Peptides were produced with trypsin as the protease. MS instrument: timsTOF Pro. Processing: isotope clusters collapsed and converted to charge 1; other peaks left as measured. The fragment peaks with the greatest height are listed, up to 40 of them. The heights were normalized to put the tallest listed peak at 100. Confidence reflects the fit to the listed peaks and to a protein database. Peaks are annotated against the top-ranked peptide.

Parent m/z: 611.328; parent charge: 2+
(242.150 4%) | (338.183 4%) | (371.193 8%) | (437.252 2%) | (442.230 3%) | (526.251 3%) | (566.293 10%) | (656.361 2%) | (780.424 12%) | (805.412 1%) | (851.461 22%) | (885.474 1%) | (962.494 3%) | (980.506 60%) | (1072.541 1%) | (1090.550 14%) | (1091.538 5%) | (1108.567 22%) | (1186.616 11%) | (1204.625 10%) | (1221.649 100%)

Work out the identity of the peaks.
338.183	y2
437.252	y3
566.293	y4
780.424	y5
851.461	y6
980.506	y7
1108.567	y8
242.150	b2
371.193	b3
442.230	b4
656.361	b5
962.494	y7-H2O
1090.550	y8-H2O
1091.538	y8-NH3
1221.649	p

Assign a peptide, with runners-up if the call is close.
IQEAK[+86.0368]EVYR
Chance of being right: 0.90
Not ruled out: none close